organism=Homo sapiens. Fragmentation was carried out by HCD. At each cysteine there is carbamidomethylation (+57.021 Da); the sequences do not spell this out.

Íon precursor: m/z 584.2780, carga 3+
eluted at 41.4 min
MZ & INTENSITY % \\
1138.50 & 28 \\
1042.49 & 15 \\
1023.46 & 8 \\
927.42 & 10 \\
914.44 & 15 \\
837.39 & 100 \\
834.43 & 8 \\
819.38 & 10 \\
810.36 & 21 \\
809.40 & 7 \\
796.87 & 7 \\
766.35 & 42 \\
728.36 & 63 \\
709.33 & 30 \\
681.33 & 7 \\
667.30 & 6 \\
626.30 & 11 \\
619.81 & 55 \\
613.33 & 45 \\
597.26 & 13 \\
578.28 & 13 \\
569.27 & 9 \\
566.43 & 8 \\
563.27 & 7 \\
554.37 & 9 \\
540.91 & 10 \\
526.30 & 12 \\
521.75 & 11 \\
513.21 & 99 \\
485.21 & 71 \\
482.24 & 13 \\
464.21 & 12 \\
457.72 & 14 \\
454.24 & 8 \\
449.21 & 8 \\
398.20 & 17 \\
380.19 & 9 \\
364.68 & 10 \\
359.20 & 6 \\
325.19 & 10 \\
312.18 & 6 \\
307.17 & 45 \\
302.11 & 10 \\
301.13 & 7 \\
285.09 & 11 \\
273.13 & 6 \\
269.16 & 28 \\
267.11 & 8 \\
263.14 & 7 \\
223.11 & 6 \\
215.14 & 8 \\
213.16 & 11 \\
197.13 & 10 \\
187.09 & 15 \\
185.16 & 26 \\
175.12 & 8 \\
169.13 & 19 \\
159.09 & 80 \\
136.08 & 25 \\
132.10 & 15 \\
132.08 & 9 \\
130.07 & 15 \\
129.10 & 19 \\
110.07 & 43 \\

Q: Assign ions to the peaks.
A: 132.10 = y1, 269.16 = y2, 398.20 = y3, 526.30 = y4, 613.33 = y5, 307.17 = y5^2, 728.36 = y6, 364.68 = y6^2, 914.44 = y7, 457.72 = y7^2, 1042.49 = y9, 521.75 = y9^2, 619.81 = y11^2, 513.21 = b4, 709.33 = b6, 766.35 = b7, 837.39 = b8, 1023.46 = b9, 1138.50 = b10, 810.36 = b14^2, 380.19 = y3-18, 449.21 = y7-17^2, 819.38 = b8-18, 485.21 = a4, 681.33 = a6, 809.40 = a8, 578.28 = prec-18^3, 169.13 = int(PV-28), 197.13 = int(PV), 267.11 = int(EH), 273.13 = int(YH-28), 301.13 = int(YH), 302.11 = int(WD), 325.19 = int(PVGA), 482.24 = int(SKEH), 626.30 = int(PVGAWD), 110.07 = H immonium, 136.08 = Y immonium, 159.09 = W immonium

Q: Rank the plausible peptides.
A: (pyro)-QTYHPVGAWDSKEHL
Certainty: firm
Alternative assignments: n/a